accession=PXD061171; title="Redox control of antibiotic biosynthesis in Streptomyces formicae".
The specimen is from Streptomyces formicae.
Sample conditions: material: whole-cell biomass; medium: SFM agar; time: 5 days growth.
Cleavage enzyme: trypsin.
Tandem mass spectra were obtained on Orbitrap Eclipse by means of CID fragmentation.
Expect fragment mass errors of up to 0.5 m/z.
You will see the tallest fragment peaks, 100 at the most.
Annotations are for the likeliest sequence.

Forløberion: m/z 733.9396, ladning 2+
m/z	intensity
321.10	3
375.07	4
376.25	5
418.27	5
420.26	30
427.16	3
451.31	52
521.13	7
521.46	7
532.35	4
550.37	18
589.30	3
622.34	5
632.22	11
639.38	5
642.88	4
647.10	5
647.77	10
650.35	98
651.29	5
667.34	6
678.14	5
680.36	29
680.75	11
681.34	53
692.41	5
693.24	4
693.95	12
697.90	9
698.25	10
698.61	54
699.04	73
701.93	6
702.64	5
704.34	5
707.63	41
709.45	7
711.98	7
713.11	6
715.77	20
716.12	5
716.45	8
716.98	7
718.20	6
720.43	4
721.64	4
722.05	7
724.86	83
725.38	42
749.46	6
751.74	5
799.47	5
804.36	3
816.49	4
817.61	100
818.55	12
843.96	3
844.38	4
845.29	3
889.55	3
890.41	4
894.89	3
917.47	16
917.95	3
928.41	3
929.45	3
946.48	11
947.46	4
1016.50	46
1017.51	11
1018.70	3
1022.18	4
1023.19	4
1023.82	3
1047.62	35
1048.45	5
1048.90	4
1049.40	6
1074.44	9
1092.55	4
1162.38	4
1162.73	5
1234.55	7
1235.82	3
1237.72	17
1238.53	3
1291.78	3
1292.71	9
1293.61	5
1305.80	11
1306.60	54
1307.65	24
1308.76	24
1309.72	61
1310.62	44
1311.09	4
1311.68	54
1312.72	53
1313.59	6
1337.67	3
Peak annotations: 817.61 y5 | 650.35 b3 | 724.86 precursor-H2O(2+) | 451.31 y1 | 1016.50 b7 | 1047.62 y7 | 420.26 b1 | 550.37 y2 | 917.47 b6 | 818.55 y5 M+1 | 946.48 y6 | 1017.51 b7 M+1 | 632.22 b3-H2O | 1048.45 y7 M+1 | 651.29 b3 M+1 | 622.34 a3 | 720.43 y4 | 532.35 y2-H2O | 947.46 y6 M+1 | 804.36 b5
Possible identities:
1) (tmtpro)-DTEPGLVK(tmtpro)	firm, 99%
Molecular formula: C53[13C]14H113N11[15N]4O20
Calculated mass: 1465.8637 Da
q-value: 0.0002
Species: Streptomyces formicae
Precursor neutral mass: 1465.865 Da
Residues whose order the peaks leave open: none